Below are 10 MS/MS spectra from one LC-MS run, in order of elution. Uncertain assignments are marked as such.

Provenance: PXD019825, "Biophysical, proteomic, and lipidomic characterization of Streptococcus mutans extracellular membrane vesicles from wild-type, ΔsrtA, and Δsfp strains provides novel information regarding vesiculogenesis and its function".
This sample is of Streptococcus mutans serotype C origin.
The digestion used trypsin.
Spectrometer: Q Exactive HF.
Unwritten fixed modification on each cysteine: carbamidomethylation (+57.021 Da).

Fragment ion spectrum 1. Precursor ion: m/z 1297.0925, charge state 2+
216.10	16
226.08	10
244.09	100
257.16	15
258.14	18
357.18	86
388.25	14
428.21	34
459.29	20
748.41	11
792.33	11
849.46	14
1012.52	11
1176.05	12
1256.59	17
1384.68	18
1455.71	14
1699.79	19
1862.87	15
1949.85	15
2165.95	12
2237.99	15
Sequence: NEIASESYDEAKDEYTSTTALQK (confident)
Measured neutral mass: 2592.170 Da
Assigned peaks: 216.10 -> a2; 226.08 -> b2-H2O; 244.09 -> b2; 257.16 -> y2-H2O; 258.14 -> y2-NH3; 357.18 -> b3; 388.25 -> y3; 428.21 -> b4; 459.29 -> y4; 748.41 -> y7; 849.46 -> y8; 1012.52 -> y9; 1256.59 -> y11; 1384.68 -> y12; 1455.71 -> y13; 1699.79 -> y15; 1862.87 -> y16; 1949.85 -> y17; 2165.95 -> y19

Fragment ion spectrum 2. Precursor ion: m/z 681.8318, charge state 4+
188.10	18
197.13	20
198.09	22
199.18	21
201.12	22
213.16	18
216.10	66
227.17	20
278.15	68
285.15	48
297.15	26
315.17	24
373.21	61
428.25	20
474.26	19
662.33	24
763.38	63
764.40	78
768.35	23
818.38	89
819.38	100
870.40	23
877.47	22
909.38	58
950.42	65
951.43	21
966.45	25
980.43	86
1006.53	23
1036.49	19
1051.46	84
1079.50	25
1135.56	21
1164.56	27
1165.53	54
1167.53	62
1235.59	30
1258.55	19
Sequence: NTVIIATSNAGFGNEALTGQEDKDMK (probable)
Measured neutral mass: 2723.298 Da
Assigned peaks: 188.10 -> a2; 198.09 -> b2-H2O; 216.10 -> b2; 278.15 -> y2; 297.15 -> b3-H2O; 315.17 -> b3; 428.25 -> b4; 768.35 -> y14^2; 870.40 -> y16^2; 950.42 -> y8; 1051.46 -> y9; 1164.56 -> y10; 1235.59 -> y11
Apparently also in the isolation window: RNMTSLDFAEITTSTPEK [z=3] - 373.21 -> y3; 474.26 -> y4; 662.33 -> y6; 763.38 -> y7; 818.38 -> b7; 1036.49 -> b9; 1165.53 -> b10

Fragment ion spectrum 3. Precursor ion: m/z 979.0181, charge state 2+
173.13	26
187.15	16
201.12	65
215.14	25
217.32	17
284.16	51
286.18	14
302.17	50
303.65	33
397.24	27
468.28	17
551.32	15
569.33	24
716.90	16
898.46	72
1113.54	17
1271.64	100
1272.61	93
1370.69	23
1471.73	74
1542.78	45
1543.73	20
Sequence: TVTLATVGTTNPFSYEKK (probable)
Measured neutral mass: 1956.022 Da
Assigned peaks: 173.13 -> a2; 187.15 -> internal-TL-CO; 201.12 -> b2; 215.14 -> internal-TL; 284.16 -> b3-H2O; 286.18 -> internal-TLA; 302.17 -> b3; 397.24 -> b4-H2O; 468.28 -> b5-H2O; 569.33 -> b6-H2O; 898.46 -> y7; 1113.54 -> y9; 1271.64 -> y11; 1370.69 -> y12; 1471.73 -> y13; 1542.78 -> y14

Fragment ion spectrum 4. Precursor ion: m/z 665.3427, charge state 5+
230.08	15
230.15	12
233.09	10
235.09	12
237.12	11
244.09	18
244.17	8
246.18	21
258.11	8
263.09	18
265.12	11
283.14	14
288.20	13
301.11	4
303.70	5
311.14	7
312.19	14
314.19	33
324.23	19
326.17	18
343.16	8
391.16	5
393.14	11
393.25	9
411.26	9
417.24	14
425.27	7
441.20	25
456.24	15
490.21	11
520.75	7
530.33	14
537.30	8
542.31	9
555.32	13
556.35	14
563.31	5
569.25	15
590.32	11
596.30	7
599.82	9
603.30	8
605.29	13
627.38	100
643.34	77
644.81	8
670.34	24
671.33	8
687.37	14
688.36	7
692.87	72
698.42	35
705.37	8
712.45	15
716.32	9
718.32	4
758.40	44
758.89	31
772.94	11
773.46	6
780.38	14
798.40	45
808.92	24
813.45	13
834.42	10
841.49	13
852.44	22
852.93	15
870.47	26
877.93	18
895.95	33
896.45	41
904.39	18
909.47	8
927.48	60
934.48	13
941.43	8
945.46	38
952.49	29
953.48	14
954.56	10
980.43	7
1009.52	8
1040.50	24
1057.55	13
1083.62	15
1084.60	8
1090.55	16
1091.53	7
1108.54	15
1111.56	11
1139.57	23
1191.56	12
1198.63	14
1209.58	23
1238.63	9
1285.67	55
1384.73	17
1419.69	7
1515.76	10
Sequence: KTPEVDQFYTPLLSSTMVSDELERPNVVK (confident)
Measured neutral mass: 3321.677 Da
Assigned peaks: 230.15 -> b2; 233.09 -> internal-TM; 237.12 -> internal-YT-CO; 244.09 -> internal-DQ; 246.18 -> y2; 265.12 -> internal-YT; 283.14 -> internal-FY-CO; 311.14 -> internal-FY; 312.19 -> internal-TPL; 324.23 -> internal-PLL; 326.17 -> internal-PEV; 343.16 -> internal-VDQ; 391.16 -> internal-DQF; 411.26 -> internal-PLLS; 441.20 -> internal-PEVD; 456.24 -> b4; 537.30 -> b5-H2O; 542.31 -> y9^2; 555.32 -> b5; 556.35 -> y5; 569.25 -> internal-PEVDQ; 596.30 -> b10-H2O^2; 599.82 -> y10^2; 605.29 -> b10^2; 643.34 -> y11^2; 644.81 -> b11-H2O^2; 670.34 -> b6; 692.87 -> y12^2; 705.37 -> y19^3; 712.45 -> y6; 716.32 -> internal-PEVDQF; 758.40 -> y13^2; 780.38 -> b7-H2O; 798.40 -> b7; 808.92 -> y14^2; 841.49 -> y7; 852.44 -> y15^2; 895.95 -> y16^2; 896.45 -> y16^2+i; 945.46 -> b8; 952.49 -> y17^2; 954.56 -> y8; 1057.55 -> y19^2; 1083.62 -> y9; 1108.54 -> b9; 1111.56 -> b20-H2O^2; 1191.56 -> b10-H2O; 1198.63 -> y10; 1209.58 -> b10; 1285.67 -> y11; 1384.73 -> y12; 1419.69 -> b12; 1515.76 -> y13

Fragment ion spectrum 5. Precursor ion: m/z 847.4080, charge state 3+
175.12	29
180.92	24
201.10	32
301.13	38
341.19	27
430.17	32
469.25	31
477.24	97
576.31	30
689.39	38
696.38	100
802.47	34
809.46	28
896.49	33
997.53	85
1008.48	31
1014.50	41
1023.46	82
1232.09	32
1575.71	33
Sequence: YHEFLGEFMNQFTSLGVAGAHGK (probable)
Measured neutral mass: 2539.202 Da
Assigned peaks: 301.13 -> b2; 341.19 -> y3; 430.17 -> b3; 469.25 -> y5; 696.38 -> y8; 809.46 -> y9; 896.49 -> y10; 997.53 -> y11; 1023.46 -> b8

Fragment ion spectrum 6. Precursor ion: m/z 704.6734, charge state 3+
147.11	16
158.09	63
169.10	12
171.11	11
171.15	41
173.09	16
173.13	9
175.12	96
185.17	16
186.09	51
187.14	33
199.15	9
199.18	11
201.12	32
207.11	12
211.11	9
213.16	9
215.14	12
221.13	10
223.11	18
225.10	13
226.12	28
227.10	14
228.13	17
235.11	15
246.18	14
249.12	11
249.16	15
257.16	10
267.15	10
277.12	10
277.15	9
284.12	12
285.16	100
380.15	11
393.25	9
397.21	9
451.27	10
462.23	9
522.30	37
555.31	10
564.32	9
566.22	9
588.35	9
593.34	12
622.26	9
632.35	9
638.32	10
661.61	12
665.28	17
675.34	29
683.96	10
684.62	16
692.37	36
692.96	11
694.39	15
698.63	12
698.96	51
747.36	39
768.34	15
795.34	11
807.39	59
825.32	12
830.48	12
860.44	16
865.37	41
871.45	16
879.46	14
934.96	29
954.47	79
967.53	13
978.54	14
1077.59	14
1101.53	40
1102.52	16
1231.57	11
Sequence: NAVIYASYEFFDQNGFVK (confident)
Measured neutral mass: 2110.998 Da
Assigned peaks: 147.11 -> y1; 158.09 -> a2; 186.09 -> b2; 246.18 -> y2; 257.16 -> a3; 267.15 -> b3-H2O; 285.16 -> b3; 380.15 -> internal-SYE; 393.25 -> y3; 564.32 -> y5; 675.34 -> y6-NH3; 692.37 -> y6; 807.39 -> y7; 954.47 -> y8; 1101.53 -> y9

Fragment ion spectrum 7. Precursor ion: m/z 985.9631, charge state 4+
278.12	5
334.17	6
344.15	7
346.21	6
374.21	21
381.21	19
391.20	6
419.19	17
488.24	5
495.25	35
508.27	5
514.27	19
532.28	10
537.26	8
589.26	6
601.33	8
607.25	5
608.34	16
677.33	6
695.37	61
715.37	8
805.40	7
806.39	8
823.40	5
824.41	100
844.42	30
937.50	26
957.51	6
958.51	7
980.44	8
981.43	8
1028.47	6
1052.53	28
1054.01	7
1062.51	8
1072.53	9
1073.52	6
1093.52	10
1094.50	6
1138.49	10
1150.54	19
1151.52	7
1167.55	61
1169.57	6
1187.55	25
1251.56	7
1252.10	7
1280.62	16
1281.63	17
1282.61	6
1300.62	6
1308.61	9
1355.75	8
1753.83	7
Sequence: GTPYIYQGEEIGMTNYPFKDLNELDDIESLNYAK (probable)
Measured neutral mass: 3939.823 Da
Assigned peaks: 344.15 -> internal-LDD; 374.21 -> internal-PYI; 381.21 -> y3; 391.20 -> a4; 419.19 -> b4; 495.25 -> y4; 514.27 -> b5-H2O; 532.28 -> b5; 601.33 -> internal-PFKDL; 608.34 -> y5; 677.33 -> b6-H2O; 695.37 -> y6; 715.37 -> internal-PFKDLN; 805.40 -> b7-H2O; 823.40 -> b7; 824.41 -> y7; 937.50 -> y8; 1052.53 -> y9; 1054.01 -> y18-NH3^2; 1062.51 -> y18^2; 1138.49 -> b10; 1150.54 -> y10-NH3; 1167.55 -> y10; 1280.62 -> y11; 1281.63 -> y11+i; 1308.61 -> b12

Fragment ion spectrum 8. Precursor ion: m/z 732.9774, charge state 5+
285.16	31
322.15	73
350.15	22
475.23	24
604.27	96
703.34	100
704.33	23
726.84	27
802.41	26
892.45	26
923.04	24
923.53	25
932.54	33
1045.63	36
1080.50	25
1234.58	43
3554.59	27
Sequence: LGNVLFGDWKDIEPLLANLTENKDYVVEQDGR (possible)
Measured neutral mass: 3659.851 Da
Assigned peaks: 285.16 -> b3; 475.23 -> y4; 604.27 -> y5; 703.34 -> y6; 802.41 -> y7; 1080.50 -> y9

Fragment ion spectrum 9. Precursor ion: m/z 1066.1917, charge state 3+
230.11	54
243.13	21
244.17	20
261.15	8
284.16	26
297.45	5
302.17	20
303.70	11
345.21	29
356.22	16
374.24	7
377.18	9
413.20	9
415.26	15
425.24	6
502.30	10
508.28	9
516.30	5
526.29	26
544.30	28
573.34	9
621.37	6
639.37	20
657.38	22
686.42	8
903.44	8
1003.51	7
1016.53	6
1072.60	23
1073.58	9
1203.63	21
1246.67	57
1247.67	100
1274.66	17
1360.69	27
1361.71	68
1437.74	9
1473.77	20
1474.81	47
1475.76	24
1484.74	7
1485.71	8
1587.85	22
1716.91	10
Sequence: TQFEEELDKLHNQFYAMGTEVLAQINK (probable)
Measured neutral mass: 3195.553 Da
Assigned peaks: 230.11 -> b2; 261.15 -> y2; 374.24 -> y3; 377.18 -> b3; 502.30 -> y4; 573.34 -> y5; 686.42 -> y6; 1072.60 -> y10; 1203.63 -> y11; 1274.66 -> y12; 1437.74 -> y13
Apparently also in the isolation window: TSILEIINPEQFSSIITPK [z=2] - 244.17 -> y2; 302.17 -> b3; 345.21 -> y3; 415.26 -> b4; 544.30 -> b5; 657.38 -> b6; 1246.67 -> y11

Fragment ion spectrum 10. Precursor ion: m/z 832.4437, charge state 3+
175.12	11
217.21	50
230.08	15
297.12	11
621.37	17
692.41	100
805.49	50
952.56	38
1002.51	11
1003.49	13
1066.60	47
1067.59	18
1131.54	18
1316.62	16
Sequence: DNADIRFGLEQGLNFIAISFVR (probable)
Measured neutral mass: 2494.309 Da
Assigned peaks: 175.12 -> y1; 230.08 -> b2; 621.37 -> y5; 692.41 -> y6; 805.49 -> y7; 952.56 -> y8; 1002.51 -> b9; 1066.60 -> y9; 1131.54 -> b10; 1316.62 -> b12